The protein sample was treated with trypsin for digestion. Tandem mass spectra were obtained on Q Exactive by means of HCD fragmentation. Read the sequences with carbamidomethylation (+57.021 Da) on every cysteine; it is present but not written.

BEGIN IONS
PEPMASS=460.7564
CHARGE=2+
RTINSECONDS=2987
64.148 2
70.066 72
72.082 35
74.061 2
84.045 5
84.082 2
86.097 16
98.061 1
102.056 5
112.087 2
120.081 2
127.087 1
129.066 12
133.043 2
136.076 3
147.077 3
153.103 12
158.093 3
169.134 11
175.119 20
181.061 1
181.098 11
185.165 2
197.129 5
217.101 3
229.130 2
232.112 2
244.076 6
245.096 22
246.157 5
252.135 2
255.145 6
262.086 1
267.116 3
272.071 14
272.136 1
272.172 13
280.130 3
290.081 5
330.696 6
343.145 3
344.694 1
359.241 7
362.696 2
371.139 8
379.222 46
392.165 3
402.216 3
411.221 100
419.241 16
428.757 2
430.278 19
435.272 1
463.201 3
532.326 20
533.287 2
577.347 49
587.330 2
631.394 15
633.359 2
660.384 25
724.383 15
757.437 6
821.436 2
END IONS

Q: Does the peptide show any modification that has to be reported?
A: The answer is yes: oxidation on M3.

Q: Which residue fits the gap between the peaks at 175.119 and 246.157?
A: The separation is 71.038, consistent with alanine (A) at residue mass 71.037.

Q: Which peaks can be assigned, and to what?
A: 70.066 (P immonium), 72.082 (V immonium), 86.097 (L/I immonium), 112.087 (R-NH3 immonium), 120.081 (F immonium), 158.093 (y_1-NH3), 169.134 (a_2), 175.119 (y_1), 197.129 (b_2), 217.101 (internal PM[+15.9949]-CO), 229.130 (y_2-NH3), 245.096 (internal PM[+15.9949]), 246.157 (y_2), 330.696 (y_6-CH4SO^2), 359.241 (y_3), 362.696 (y_6^2), 379.222 (y_7-CH4SO^2), 392.165 (internal PM[+15.9949]F), 411.221 (y_7^2), 428.757 (precursor-CH4SO^2), 430.278 (y_4), 463.201 (internal PM[+15.9949]FA), 577.347 (y_5), 660.384 (y_6-CH4SO), 724.383 (y_6), 757.437 (y_7-CH4SO), 821.436 (y_7)

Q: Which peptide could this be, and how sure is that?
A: VPM[+15.9949]FAIAR
Posterior probability: 99%